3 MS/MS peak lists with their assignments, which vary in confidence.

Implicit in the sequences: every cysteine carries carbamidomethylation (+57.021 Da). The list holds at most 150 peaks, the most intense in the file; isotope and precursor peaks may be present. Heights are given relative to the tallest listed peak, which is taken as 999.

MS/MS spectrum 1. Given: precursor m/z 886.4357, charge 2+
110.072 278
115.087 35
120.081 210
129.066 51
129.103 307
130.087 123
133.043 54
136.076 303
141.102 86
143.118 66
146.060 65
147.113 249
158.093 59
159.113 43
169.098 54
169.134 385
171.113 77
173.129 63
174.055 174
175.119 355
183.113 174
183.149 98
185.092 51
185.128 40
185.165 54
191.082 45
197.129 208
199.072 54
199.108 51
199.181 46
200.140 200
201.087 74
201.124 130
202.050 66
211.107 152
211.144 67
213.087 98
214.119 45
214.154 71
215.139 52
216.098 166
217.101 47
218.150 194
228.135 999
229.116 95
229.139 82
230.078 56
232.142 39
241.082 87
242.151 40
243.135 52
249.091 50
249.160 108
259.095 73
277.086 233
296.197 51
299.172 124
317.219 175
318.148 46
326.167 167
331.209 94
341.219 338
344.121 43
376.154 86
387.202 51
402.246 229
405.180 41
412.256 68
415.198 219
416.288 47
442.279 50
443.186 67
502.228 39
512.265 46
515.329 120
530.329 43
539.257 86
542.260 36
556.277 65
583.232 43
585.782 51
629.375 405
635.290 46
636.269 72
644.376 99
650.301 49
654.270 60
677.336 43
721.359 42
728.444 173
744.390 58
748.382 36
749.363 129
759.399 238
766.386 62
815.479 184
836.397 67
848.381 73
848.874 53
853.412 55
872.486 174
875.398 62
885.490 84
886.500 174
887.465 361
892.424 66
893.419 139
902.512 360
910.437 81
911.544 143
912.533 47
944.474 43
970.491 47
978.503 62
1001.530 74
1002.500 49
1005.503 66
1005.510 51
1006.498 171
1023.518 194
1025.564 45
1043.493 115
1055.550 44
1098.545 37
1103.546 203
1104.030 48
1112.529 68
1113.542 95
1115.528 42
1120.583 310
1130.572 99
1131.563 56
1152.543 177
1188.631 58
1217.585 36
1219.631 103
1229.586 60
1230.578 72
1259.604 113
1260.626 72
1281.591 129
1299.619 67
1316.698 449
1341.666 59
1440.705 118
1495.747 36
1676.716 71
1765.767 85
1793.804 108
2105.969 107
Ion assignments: none made
Best match: not identified

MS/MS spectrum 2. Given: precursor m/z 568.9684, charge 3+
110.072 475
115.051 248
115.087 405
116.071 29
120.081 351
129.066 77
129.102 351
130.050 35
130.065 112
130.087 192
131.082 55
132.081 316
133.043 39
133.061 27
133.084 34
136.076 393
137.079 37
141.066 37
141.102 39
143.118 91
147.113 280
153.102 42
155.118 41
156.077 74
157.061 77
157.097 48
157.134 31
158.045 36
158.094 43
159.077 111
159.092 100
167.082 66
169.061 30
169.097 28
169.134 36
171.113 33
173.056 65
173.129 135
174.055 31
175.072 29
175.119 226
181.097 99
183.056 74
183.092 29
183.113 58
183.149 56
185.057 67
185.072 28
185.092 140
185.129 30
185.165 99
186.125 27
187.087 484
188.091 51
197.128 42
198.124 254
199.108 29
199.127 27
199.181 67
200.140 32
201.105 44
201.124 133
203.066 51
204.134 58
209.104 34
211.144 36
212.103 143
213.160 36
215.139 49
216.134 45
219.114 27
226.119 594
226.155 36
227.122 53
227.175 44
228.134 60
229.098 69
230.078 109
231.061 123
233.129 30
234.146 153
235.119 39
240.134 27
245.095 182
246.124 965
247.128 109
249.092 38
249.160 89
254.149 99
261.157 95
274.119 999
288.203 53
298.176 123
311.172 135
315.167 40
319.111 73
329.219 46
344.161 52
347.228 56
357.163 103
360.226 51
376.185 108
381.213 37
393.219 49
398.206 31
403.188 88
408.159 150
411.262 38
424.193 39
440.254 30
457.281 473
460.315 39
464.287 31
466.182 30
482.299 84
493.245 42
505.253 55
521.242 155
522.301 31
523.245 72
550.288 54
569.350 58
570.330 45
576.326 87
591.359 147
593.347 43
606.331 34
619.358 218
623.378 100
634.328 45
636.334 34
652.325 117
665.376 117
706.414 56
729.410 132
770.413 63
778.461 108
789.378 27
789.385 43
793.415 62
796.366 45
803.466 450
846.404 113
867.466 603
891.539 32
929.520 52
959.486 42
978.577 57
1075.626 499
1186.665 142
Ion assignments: y1 147.11 | y3 360.23 | y4 457.28 | y6 665.38 | y7 778.46 | y8 891.54 | y9 978.58 | y10 1075.63 | b2 274.12 | y1-H2O 129.10 | y1-NH3 130.09 | y4-NH3 440.25 | y11-NH3 1186.67 | y11-H2O++ 593.35 | a2 246.12 | int PSI 298.18 | int PNV 311.17 | int MPQ 357.16 | int PSIL 411.26 | int PSILA 482.30 | int PSILAH 619.36 | imm H 110.07 | imm W 159.09 | a2 M+1 247.13
Best match: SWMPQPSILAHPNVK
Chance of being right: 95%
Elemental formula: C78H121N21O20S

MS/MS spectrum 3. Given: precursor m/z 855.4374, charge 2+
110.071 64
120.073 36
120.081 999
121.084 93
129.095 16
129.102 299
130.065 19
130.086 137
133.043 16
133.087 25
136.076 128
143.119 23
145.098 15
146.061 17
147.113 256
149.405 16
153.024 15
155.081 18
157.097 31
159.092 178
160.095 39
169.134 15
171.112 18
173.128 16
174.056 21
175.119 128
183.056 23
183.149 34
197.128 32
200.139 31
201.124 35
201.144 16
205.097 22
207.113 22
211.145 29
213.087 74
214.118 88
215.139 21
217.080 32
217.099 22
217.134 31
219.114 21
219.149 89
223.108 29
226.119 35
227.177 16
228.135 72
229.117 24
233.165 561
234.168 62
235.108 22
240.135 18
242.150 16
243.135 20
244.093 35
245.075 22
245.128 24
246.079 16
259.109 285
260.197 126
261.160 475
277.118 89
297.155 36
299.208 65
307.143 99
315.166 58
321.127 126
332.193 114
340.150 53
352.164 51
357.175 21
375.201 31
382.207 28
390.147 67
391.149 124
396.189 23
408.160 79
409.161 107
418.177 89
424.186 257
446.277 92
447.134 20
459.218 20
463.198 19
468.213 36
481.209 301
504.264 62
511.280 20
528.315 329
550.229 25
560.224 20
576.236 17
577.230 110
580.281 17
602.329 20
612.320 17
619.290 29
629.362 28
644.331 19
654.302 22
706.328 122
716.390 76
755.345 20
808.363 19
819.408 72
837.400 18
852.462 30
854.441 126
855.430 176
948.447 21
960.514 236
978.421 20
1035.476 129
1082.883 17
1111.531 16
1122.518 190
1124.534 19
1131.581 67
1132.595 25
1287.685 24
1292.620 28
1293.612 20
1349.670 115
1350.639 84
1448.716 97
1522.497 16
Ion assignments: none made
Best match: not identified

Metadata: Species listed for the study: Spodoptera frugiperda and Trichoplusia ni. Proteolytic enzyme: trypsin. Fragment peaks have been charge-reduced to 1+ wherever their charge could be determined.